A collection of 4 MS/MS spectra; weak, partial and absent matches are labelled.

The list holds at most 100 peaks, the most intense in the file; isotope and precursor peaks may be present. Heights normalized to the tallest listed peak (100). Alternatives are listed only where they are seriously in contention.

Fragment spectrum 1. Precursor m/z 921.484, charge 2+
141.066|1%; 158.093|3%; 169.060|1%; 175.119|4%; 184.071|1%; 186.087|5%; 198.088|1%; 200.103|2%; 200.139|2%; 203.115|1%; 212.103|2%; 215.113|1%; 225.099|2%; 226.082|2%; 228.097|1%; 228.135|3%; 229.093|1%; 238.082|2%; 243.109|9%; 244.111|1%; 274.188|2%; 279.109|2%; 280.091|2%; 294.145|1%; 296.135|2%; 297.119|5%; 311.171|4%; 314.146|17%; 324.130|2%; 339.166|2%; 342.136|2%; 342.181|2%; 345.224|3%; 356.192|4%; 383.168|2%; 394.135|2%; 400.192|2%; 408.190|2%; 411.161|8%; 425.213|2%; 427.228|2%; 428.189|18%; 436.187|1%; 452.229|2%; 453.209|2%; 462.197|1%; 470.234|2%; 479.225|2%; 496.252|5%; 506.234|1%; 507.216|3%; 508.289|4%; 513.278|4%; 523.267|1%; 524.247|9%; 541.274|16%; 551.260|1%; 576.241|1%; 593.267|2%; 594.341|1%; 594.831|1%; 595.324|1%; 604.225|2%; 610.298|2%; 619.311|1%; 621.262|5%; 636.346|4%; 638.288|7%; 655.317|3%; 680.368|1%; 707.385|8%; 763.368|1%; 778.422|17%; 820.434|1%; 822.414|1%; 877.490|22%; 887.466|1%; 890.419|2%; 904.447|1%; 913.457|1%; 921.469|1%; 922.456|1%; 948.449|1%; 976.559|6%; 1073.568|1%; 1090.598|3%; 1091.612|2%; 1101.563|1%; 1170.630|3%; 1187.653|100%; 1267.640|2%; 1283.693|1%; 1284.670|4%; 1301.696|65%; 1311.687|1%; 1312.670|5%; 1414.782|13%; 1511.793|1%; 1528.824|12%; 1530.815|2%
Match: NAQNINPNVVAAQYAVR (prob. 0.99)
Calculated mass: 1840.9544 Da
Intensity explained: 83%
Cleavages seen: 15 of 16
Peptide ends: one end was not made by the enzyme
Peaks accounted for: y11 = 1187.653 | y12 = 1301.696 | y8 = 877.490 | b4 = 428.189 | y7 = 778.422 | b3 = 314.146 | b5 = 541.274 | y13 = 1414.782 | y14 = 1528.824 | b5-NH3 = 524.247 | internal-QN = 243.109 | b4-NH3 = 411.161 | y6 = 707.385 | b6-NH3 = 638.288 | y9 = 976.559 | b2 = 186.087 | b3-NH3 = 297.119 | y12-NH3 = 1284.670 | y1 = 175.119 | y5 = 636.346 | y4 = 508.289 | a5 = 513.278 | internal-PNV = 311.171 | internal-QNI = 356.192 | internal-NI = 228.135 | y11-NH3 = 1170.630 | y10 = 1090.598 | y3 = 345.224 | a2 = 158.093 | b6 = 655.317 | b3-H2O = 296.135 | internal-AQ = 200.103 | internal-NI-CO = 200.139 | internal-QNIN = 470.234 | internal-NP = 212.103 | internal-NPNV = 425.213 | a4 = 400.192 | y2 = 274.188 | internal-AQNI = 427.228 | b5-H2O = 523.267 | y10-NH3 = 1073.568 | y15-NH3++ = 820.434 | internal-QN-CO = 215.113 | b9-NH3 = 948.449 | internal-QN 13C = 244.111 | b2-NH3 = 169.060 | y14-NH3 = 1511.793

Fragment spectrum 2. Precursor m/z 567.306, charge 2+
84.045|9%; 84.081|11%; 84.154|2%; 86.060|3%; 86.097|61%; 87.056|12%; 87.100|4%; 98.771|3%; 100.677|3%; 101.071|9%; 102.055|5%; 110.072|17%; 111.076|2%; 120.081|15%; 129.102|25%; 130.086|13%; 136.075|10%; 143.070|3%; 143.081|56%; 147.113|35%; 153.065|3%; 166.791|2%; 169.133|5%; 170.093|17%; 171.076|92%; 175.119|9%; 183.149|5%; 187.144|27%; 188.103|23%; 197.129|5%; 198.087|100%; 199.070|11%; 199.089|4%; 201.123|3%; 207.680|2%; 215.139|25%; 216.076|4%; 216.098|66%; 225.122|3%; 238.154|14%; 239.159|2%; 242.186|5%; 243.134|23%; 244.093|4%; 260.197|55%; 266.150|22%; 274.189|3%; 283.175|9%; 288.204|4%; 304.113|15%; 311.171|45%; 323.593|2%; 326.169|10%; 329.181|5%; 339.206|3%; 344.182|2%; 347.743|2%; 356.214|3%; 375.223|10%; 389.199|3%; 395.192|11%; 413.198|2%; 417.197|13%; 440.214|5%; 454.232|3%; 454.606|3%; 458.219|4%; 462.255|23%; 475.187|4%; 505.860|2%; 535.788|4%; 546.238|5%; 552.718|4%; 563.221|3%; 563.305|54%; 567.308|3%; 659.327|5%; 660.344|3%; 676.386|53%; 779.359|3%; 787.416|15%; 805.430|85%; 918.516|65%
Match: [Carbamidomethyl]-GTIEITSDLK (prob. 0.65); else anything else (prob. 0.35)
Peaks accounted for: b2-H2O = 198.087 | y7 = 805.430 | b2 = 216.098 | y8 = 918.516 | L/I immonium = 86.097 | y2 = 260.197 | y5 = 563.305 | y6 = 676.386 | b3-H2O = 311.171 | y1 = 147.113 | internal-TI-CO = 187.144 | internal-TI = 215.139 | y1-H2O = 129.102 | internal-IE = 243.134 | a2 = 188.103 | y4 = 462.255 | y7-H2O = 787.416 | internal-TSD = 304.113 | y1-NH3 = 130.086 | internal-ITSD = 417.197 | a1 = 87.056 | K-NH3 immonium = 84.081 | internal-TIE-H2O = 326.169 | y3 = 375.223 | E-H2O immonium = 84.045 | b3 = 329.181 | E immonium = 102.055 | y2-H2O = 242.186 | internal-TI-H2O = 197.129 | b4-H2O = 440.214 | b4 = 458.219 | L/I immonium 13C = 87.100 | b2-H2O 13C = 199.089 | precursor++ = 567.308 | internal-IE-H2O = 225.122 | internal-TIE = 344.182

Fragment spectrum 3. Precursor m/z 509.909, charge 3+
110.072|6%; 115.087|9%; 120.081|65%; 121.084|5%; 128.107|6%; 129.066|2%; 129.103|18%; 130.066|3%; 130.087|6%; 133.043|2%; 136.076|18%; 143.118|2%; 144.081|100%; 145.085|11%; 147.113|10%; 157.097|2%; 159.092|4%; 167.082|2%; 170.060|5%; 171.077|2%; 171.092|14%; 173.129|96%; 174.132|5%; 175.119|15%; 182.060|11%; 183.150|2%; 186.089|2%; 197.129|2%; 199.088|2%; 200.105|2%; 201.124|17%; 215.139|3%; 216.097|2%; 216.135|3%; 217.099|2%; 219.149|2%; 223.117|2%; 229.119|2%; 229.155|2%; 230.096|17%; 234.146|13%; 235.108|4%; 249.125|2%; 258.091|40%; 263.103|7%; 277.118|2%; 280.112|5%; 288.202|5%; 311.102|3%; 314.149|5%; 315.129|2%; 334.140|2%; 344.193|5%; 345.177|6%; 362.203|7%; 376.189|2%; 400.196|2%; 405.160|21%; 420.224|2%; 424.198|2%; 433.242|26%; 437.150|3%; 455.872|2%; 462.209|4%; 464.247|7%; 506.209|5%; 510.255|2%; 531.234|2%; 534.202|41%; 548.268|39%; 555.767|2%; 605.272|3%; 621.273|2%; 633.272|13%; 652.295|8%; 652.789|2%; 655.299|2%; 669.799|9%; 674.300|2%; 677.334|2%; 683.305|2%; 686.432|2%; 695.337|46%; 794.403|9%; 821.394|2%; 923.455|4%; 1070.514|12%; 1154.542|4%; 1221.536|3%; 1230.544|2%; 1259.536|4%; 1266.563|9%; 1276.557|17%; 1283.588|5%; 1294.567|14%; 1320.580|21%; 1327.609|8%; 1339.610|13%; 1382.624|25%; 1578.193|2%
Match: SIPC[Carbamidomethyl]FEVFDAQSK (prob. 0.99)
Calculated mass: 1526.7075 Da
Intensity explained: 61%
Cleavages seen: 11 of 12
Source protein: Transketolase (BJF96_g2608, A0A2J8FS45)
Peptide ends: one end was not made by the enzyme
Peaks accounted for: a2 = 173.129 | F immonium = 120.081 | y6 = 695.337 | internal-PC[Carbamidomethyl]FE = 534.202 | internal-PC[Carbamidomethyl] = 258.091 | y5 = 548.268 | y4 = 433.242 | internal-PC[Carbamidomethyl]F = 405.160 | y1-H2O = 129.103 | b2 = 201.124 | b11-H2O = 1276.557 | internal-PC[Carbamidomethyl]-CO = 230.096 | b11 = 1294.567 | internal-PC[Carbamidomethyl]FEV = 633.272 | y2 = 234.146 | y9 = 1070.514 | y1 = 147.113 | y7 = 794.403 | y11 = 1327.609 | internal-FD = 263.103 | y3 = 362.203 | y3-NH3 = 345.177 | y1-NH3 = 130.087 | a2 13C = 174.132 | y3-H2O = 344.193 | F immonium 13C = 121.084 | y8 = 923.455 | internal-FD-CO = 235.108 | b5 = 605.272 | y2-H2O = 216.135 | internal-C[Carbamidomethyl]FE = 437.150 | y10 = 1230.544 | internal-FE = 277.118 | internal-EV = 229.119 | internal-FDA = 334.140 | internal-FEV = 376.189 | y6-H2O = 677.334 | y11-H2O++ = 655.299 | internal-FE-CO = 249.125 | internal-AQ = 200.105 | internal-DAQ = 315.129 | C(cam) immonium = 133.043 | y5-NH3 = 531.234 | internal-QS = 216.097

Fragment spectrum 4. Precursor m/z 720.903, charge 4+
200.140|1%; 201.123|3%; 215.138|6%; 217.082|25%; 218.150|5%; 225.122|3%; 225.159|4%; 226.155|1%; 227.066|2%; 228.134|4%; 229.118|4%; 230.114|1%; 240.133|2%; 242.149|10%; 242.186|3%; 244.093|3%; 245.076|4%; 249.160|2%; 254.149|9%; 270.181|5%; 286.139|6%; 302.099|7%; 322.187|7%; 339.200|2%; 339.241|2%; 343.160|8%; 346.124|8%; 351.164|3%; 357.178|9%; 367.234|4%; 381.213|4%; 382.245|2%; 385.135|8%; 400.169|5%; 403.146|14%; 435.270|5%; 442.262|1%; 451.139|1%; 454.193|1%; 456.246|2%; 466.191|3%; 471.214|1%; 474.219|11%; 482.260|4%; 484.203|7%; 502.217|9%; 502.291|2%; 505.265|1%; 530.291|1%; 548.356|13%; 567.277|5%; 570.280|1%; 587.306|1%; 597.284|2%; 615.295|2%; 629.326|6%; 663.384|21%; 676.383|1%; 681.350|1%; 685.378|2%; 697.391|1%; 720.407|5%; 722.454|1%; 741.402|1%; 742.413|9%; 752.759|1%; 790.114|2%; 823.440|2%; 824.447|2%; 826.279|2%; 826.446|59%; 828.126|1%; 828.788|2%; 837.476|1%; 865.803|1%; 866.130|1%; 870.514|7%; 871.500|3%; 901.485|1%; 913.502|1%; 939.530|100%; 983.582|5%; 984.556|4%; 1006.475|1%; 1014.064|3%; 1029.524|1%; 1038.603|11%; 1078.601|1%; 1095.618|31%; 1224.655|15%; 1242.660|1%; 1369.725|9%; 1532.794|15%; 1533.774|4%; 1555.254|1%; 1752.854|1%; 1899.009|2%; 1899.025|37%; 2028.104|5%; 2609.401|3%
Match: GVLQDLNLKPGVIYGDDVLKLFTYAK at M+1 (prob. 0.95)
Calculated mass: 2878.5844 Da
Intensity explained: 19%
Cleavages seen: 15 of 25
Source protein: Fructose-bisphosphate aldolase (BJF96_g46, A0A2J8D910)
Peaks accounted for: y17 = 1899.025 | y13 = 1532.794 | y6 = 742.413 | y12 = 1369.725 | y7 = 870.514 | y5 = 629.326 | y2 = 218.150 | b3 = 270.181 | y8 = 983.582 | y4 = 482.260 | y3 = 381.213 | y2-NH3 = 201.123 | a3 = 242.186 | y18++ = 1014.064 | y12++ = 685.378 | y14++ = 823.440 | y2-H2O = 200.140 | y22+++ = 828.126 | y18+++ = 676.383 | y16++ = 901.485

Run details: Species: Verticillium dahliae JR2. Proteins were proteolysed with trypsin. For these measurements the instrument was Q Exactive HF. Charge deconvolution was applied to those fragments whose charge was readable.